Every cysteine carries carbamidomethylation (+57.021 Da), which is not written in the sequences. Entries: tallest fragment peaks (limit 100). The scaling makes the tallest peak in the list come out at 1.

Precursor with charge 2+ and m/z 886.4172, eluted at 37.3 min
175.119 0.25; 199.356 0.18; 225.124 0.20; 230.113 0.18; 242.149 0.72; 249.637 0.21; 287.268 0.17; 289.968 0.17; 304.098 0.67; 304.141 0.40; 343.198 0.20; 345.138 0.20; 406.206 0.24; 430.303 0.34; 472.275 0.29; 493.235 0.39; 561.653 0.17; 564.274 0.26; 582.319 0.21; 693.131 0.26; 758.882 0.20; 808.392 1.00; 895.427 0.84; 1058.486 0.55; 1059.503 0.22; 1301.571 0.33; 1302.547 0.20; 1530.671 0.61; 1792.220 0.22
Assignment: IQTQDQYSPFASSSGR (confidence 99%)
Chemical formula: C75H114N22O28
Precursor mass error: +1.4 ppm
Matched intensity: 61%
From protein: Methylcrotonoyl-CoA carboxylase subunit alpha, mitochondrial (MCCC1, E1BGC1)
Position in protein: 552-567
Organism: Bos taurus
Observed mass: 1770.820 Da
Residues whose order the peaks leave open: I1-Q2, D5-Q6, P9-F10, S13-G15
Peaks accounted for:
175.119  y1
406.206  y4
493.235  y5
564.274  y6
808.392  y8
895.427  y9
1058.486  y10
1301.571  y12
1530.671  y14
242.149  b2
343.198  b3
225.124  b2-NH3
230.113  int QT
345.138  int TQD

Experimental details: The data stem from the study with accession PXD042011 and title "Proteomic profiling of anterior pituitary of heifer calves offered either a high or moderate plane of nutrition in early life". The sample was sourced from Bos taurus. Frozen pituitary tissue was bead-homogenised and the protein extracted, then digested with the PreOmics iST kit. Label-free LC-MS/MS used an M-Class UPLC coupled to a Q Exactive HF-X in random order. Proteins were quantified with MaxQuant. Recorded for this sample: material: anterior pituitary; time: 21 weeks of age. Cleaved with trypsin. The data were collected using HCD fragmentation.